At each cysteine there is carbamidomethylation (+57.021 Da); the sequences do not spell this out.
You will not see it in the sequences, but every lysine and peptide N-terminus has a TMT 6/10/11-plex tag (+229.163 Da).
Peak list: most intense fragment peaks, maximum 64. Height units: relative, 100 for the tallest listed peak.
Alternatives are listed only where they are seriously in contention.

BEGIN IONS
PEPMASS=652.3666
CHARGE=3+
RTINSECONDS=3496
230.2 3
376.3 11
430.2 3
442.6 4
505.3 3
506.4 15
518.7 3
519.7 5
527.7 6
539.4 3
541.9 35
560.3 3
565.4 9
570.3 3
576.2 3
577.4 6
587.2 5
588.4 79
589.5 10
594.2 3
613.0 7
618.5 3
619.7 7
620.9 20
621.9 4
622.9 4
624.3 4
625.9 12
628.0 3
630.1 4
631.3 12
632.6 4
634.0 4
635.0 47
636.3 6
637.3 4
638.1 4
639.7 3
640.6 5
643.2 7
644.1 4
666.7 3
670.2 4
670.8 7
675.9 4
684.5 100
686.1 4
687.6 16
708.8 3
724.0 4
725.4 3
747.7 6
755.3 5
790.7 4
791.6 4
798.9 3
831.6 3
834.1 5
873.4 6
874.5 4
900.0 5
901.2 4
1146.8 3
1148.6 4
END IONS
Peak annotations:
376.3 y1
588.4 y3
687.6 y4
873.4 y5
565.4 y8++
618.5 b3
755.3 b4
506.4 b7++
541.9 b8++
635.0 b9++
684.5 b10++
570.3 y3-H2O
625.9 b9-H2O++
589.5 y3 isotope
874.5 y5 isotope
Likeliest peptide: LQFHAGQAWVPDK, 0.99
Modified residues: only the fixed ones
Elemental formula: C86[13C]8H141N21[15N]2O22
Precursor error: -2.6 ppm
Backbone bonds with an ion: 8 of 12
Order not fixed by the main ion series: L1-F3, G6-Q7, P11-D12

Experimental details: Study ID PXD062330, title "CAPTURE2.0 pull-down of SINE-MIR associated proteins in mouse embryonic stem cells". Sample origin: Mus musculus. The sample: strain: embryonic stem cells; material: cells; extract: CAPTURE2.0 biotin pull-down (biotinylated dCas9 with MIR-targeting sgRNAs). Enzyme used for proteolysis: trypsin. Instrument: Orbitrap Eclipse; fragmentation: CID. Low-resolution MS/MS; allow 0.5 m/z on fragment masses.